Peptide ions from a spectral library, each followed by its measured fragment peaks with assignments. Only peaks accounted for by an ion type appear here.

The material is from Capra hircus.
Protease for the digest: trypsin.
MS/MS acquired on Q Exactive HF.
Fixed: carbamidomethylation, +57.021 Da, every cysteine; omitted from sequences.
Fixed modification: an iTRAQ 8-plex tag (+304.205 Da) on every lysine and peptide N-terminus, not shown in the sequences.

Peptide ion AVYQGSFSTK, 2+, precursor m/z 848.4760
101.071(2%) imm Q
136.076(9%) imm Y
292.129(7%) int(YQ)
305.208(14%) whole tag
348.251(8%) a1
376.246(100%) b1
447.319(14%) a2
451.314(15%) y1
475.314(46%) b2
552.361(9%) y2
610.384(8%) a3
638.378(19%) b3
639.392(11%) y3
738.437(3%) a4
766.436(14%) b4
786.463(5%) y4
823.459(6%) b5
873.499(3%) y5
882.490(4%) a6
892.484(5%) b6-H2O
910.492(7%) b6
930.514(10%) y6
1029.560(4%) a7
1039.549(3%) b7-H2O
1041.549(3%) y7-NH3
1057.561(3%) b7
1126.573(2%) b8-H2O
1144.593(2%) b8
1221.637(7%) y8
1320.701(3%) y9
Confidence: confident

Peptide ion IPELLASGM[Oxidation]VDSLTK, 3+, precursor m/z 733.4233
305.210(18%) whole tag
340.188(10%) int(PEL)
390.298(11%) a1
418.293(100%) b1
451.313(26%) y1
552.360(27%) y2
644.390(27%) b3
665.451(5%) y3
752.481(7%) y4
757.474(31%) b4
867.502(11%) y5
870.560(10%) b5
966.578(6%) y6
Confidence: confident

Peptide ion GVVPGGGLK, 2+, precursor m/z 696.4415
212.103(2%) int(PGG)
269.125(9%) int(PGGG)
362.229(69%) b1
382.208(10%) int(PGGGL)
416.761(4%) y6(2+)
433.303(46%) a2
451.313(27%) y1
461.298(100%) b2
532.370(15%) a3
560.366(54%) b3
564.401(4%) y2
621.418(3%) y3
678.445(5%) y4
714.443(2%) b5
735.463(8%) y5
828.486(7%) b7
832.514(54%) y6
913.575(3%) a8
931.583(8%) y7
941.570(6%) b8
Confidence: confident

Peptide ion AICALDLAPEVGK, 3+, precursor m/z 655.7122
102.055(5%) imm E
133.043(13%) imm C(cam)
199.108(35%) int(PE-CO)
227.103(57%) int(PE)
229.118(8%) int(LD)
232.076(7%) int(CA)
300.156(8%) int(ALD)
305.210(16%) whole tag
326.171(8%) int(PEV)
345.160(5%) int(ICA)
376.245(60%) b1
417.251(13%) y5(2+)
451.313(24%) y1
460.184(7%) int(CALD)
461.338(4%) a2
489.329(49%) b2
508.336(54%) y2
607.405(40%) y3
621.369(5%) a3
649.361(28%) b3
720.394(42%) b4
736.451(18%) y4
833.495(53%) b5
948.509(100%) b6
1061.590(11%) b7
1132.630(11%) b8
Confidence: confident